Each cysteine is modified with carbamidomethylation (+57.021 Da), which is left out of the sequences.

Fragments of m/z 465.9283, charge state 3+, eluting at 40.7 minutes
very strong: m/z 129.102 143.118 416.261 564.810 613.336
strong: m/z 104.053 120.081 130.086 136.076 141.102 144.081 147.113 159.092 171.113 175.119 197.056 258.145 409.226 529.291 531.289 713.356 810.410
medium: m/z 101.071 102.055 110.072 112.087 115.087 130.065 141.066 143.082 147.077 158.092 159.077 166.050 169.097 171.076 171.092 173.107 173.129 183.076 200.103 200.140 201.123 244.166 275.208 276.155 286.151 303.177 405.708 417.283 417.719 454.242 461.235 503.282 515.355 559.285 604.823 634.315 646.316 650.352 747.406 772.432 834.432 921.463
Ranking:
- AVPAERQIDLQR: very high
Modified residues: none; Elemental formula: C59H102N20O19; Calculated monoisotopic mass: 1394.7630 Da; Intensity explained: 41%; Backbone bonds with an ion: 8 of 11; Protein: Sister chromatid cohesion protein PDS5 homolog A (Pds5a, Q6A026); Protein positions: 1321-1332; Protein's organism: Mus musculus; Order not fixed by the main ion series: A1-V2, E5-R6, Q7-I8
Ion assignments: 101.071 (Q immonium) | 102.055 (E immonium) | 112.087 (R-NH3 immonium) | 143.118 (a2) | 158.092 (y1-NH3) | 171.113 (b2) | 175.119 (y1) | 286.151 (y2-NH3) | 303.177 (y2) | 409.226 (y10^3) | 416.261 (y3) | 454.242 (internal-PAER) | 529.291 (y8^2) | 531.289 (y4) | 564.810 (y9^2) | 604.823 (y10-NH3^2) | 613.336 (y10^2) | 772.432 (y6)

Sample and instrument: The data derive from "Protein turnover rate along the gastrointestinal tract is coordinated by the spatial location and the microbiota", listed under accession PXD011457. The sample was obtained from Mus musculus. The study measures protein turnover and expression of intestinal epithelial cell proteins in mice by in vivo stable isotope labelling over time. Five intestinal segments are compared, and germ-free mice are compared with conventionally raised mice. Digestion of the proteins employed trypsin. Dissociation method: HCD.